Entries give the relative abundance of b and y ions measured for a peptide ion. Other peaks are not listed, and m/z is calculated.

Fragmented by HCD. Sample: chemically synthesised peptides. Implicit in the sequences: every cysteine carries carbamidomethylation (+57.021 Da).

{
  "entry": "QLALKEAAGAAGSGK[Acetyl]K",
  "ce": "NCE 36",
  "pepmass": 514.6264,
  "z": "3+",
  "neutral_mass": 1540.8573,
  "peak_list": [[147.1128, 190, "y1"], [231.1396, 30, "y4++"], [242.1499, 120, "b2"], [295.1689, 140, "y6++"], [313.1870, 80, "b3"], [317.2183, 200, "y2"], [374.2398, 240, "y3"], [426.2711, 30, "b4"], [461.2718, 320, "y4"], [518.2933, 1000, "y5"], [558.8040, 100, "y12++"], [589.3304, 730, "y6"], [650.8646, 60, "y14++"], [660.3675, 220, "y7"], [717.3890, 520, "y8"], [788.4261, 190, "y9"], [859.4632, 200, "y10"], [988.5058, 110, "y11"], [1116.6007, 30, "y12"]]
}

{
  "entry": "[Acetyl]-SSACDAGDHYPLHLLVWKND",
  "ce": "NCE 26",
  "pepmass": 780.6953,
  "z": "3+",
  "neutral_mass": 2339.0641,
  "peak_list": [[217.0819, 140, "b2"], [248.0877, 484, "y2"], [288.1190, 559, "b3"], [376.1827, 462, "y3"], [512.7823, 301, "y8++"], [562.2620, 591, "y4"], [617.8508, 194, "y10++"], [661.3304, 247, "y5"], [699.3824, 236, "y11++"], [727.2937, 849, "b13++"], [774.4145, 366, "y6"], [783.8357, 806, "b14++"], [840.3777, 538, "b15++"], [853.9361, 387, "y14++"], [887.4985, 215, "y7"], [889.4547, 430, "y15++"], [889.9120, 828, "b16++"], [946.9681, 667, "y16++"], [982.9516, 290, "b17++"], [1026.9834, 1000, "y17++"], [1046.9991, 484, "b18++"], [1062.5020, 398, "y18++"], [1106.0181, 258, "y19++"], [1316.5212, 280, "b12"]]
}

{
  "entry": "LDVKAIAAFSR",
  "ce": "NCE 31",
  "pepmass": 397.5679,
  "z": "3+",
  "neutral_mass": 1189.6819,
  "peak_list": [[175.1190, 440, "y1"], [205.1133, 80, "y3++"], [229.1183, 250, "b2"], [240.6319, 20, "y4++"], [262.1510, 480, "y2"], [264.1630, 20, "b5++"], [328.1867, 50, "b3"], [409.2194, 1000, "y3"], [432.2585, 340, "y8++"], [456.2816, 80, "b4"], [480.2565, 990, "y4"], [481.7927, 80, "y9++"], [527.3188, 280, "b5"], [539.3062, 680, "y10++"], [551.2936, 860, "y5"], [640.4028, 100, "b6"], [664.3777, 390, "y6"], [711.4399, 100, "b7"], [735.4148, 720, "y7"], [863.5098, 110, "y8"]]
}

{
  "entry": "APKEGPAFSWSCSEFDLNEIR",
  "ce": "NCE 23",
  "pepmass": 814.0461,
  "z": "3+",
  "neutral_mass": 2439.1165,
  "peak_list": [[175.1190, 167, "y1"], [288.2030, 333, "y2"], [531.2885, 333, "y4"], [536.2665, 167, "b10++"], [579.7825, 167, "b11++"], [641.7902, 333, "y10++"], [644.3726, 333, "y5"], [659.7979, 167, "b12++"], [685.3063, 167, "y11++"], [703.3139, 167, "b13++"], [759.3995, 667, "y6"], [767.8352, 667, "b14++"], [778.3459, 333, "y12++"], [798.4145, 333, "b8"], [821.8619, 167, "y13++"], [841.3694, 333, "b15++"], [885.4465, 333, "b9"], [898.8829, 333, "b16++"], [906.4680, 1000, "y7"], [1035.5105, 333, "y8"], [1071.5258, 167, "b10"], [1122.5426, 500, "y9"], [1282.5732, 333, "y10"], [1369.6052, 333, "y11"]]
}

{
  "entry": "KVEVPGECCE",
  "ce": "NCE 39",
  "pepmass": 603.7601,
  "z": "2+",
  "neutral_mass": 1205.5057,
  "peak_list": [[148.0604, 505, "y1"], [228.1707, 129, "b2"], [305.6816, 21, "b6++"], [308.0911, 1000, "y2"], [357.2133, 376, "b3"], [456.2816, 742, "b4"], [468.1217, 430, "y3"], [553.3344, 43, "b5"], [610.3559, 161, "b6"], [654.1858, 32, "y5"], [739.3985, 215, "b7"], [751.2385, 817, "y6"], [850.3069, 32, "y7"], [899.4291, 65, "b8"]]
}

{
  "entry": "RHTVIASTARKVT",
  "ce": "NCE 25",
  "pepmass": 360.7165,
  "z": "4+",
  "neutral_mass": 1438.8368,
  "peak_list": [[120.0655, 217, "y1"], [147.5873, 150, "b2++"], [198.1111, 283, "b3++"], [219.1339, 33, "y2"], [247.6453, 167, "b4++"], [294.1673, 417, "b2"], [304.1874, 100, "b5++"], [316.1942, 33, "y9+++"], [338.2110, 50, "y6++"], [339.7059, 67, "b6++"], [349.2170, 67, "y10+++"], [381.7271, 250, "y7++"], [383.2219, 17, "b7++"], [395.2150, 350, "b3"], [407.9107, 33, "b11+++"], [417.2456, 767, "y8++"], [440.9335, 167, "b12+++"], [473.7876, 1000, "y9++"], [494.2834, 367, "b4"], [503.3300, 17, "y4"], [523.3218, 133, "y10++"], [573.8457, 17, "y11++"], [574.3671, 67, "y5"], [607.3674, 50, "b5"], [611.3624, 117, "b11++"], [675.4148, 67, "y6"], [762.4468, 200, "y7"], [833.4839, 150, "y8"]]
}

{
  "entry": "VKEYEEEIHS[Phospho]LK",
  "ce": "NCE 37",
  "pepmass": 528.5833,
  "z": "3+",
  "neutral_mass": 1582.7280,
  "peak_list": [[147.1128, 1000, "y1"], [228.1707, 470, "b2"], [260.1969, 350, "y2"], [282.6307, 230, "y4++"], [339.1727, 180, "y5++"], [357.2133, 540, "b3"], [427.1952, 390, "y3"], [564.2542, 380, "y4"], [677.3382, 250, "y5"], [778.3618, 170, "b6"], [806.3808, 120, "y6"], [907.4044, 160, "b7"]]
}